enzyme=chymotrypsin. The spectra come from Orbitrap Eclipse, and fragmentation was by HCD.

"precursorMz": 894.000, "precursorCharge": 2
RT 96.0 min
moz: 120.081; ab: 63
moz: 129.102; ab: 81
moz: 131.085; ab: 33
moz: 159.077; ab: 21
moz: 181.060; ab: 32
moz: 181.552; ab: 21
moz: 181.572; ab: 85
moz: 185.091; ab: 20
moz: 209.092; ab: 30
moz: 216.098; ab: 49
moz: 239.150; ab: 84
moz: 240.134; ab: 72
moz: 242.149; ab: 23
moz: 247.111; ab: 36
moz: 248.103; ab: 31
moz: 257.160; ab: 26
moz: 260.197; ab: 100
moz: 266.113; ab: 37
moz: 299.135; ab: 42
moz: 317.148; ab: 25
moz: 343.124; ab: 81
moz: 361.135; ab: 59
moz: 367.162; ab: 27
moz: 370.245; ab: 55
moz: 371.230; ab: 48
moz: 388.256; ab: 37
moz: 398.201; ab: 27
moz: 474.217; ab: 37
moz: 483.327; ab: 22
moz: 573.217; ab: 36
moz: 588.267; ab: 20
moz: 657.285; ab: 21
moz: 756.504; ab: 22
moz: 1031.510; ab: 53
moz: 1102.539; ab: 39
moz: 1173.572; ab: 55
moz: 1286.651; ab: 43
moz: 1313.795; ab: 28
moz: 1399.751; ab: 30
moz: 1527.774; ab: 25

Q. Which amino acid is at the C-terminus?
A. The residue is leucine or isoleucine (L/I).

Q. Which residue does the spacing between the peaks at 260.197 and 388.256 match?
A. That is a gap of 128.059, so it matches glutamine (Q) (residue mass 128.059).

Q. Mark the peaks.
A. {"y2 +KL": 260.197, "y3 +Q": 388.256, "y7": 756.504, "y12": 1313.795, "b4": 361.135, "b5 +L": 474.217, "b6 +N": 588.267, "b10": 1031.510, "b11 +A": 1102.539, "b12 +A": 1173.572, "b13 +L": 1286.651, "b14 +I": 1399.751, "b15 +Q": 1527.774, "y3-H2O": 370.245, "y3-NH3": 371.230, "y4-H2O": 483.327, "b4-H2O": 343.124, "b7-H2O": 657.285, "int(IQ)": 242.149, "int(QK)": 257.160}

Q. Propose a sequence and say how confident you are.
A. [Acetyl]-SSSGLNSEKVAALIQKL - almost certain, 99%

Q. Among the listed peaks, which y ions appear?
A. y2, y3, y7 and y12.

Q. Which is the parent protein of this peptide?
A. Bleomycin hydrolase (BLMH, Q13867), residues 2 to 18.